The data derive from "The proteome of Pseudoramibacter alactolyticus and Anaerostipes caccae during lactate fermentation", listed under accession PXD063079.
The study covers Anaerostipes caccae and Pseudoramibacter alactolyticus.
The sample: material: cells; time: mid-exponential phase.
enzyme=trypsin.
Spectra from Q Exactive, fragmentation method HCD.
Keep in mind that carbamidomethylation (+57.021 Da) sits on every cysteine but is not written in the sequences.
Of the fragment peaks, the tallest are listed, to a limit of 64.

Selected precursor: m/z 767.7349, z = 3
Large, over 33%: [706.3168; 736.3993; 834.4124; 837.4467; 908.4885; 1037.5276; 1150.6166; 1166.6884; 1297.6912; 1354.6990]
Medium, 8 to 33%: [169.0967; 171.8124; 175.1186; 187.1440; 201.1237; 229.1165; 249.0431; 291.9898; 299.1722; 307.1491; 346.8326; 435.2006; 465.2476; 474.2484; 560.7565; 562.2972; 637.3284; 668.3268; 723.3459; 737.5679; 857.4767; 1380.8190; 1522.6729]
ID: RYDVGDKLGFLEATVEYGLR
How sure: near certain, 99%
Mods: none
Molecular formula: C104H161N27O32
Monoisotopic mass: 2300.1801 Da
Precursor error: +1.2 ppm
Matched intensity: 65%
Species: Pseudoramibacter alactolyticus
Residues whose order the peaks leave open: R1-D3, V4-D6, E16-L19
Ion assignments: 1037.53 [y9], 908.49 [y8], 706.32 [b6], 1150.62 [y10], 837.45 [y7], 1354.70 [y12], 736.40 [y6], 1297.69 [y11], 834.41 [b7], 637.33 [y5], 465.25 [b8-H2O²⁺], 435.20 [b3], 201.12 [int TV], 175.12 [y1], 474.25 [b8²⁺], 229.12 [int VE]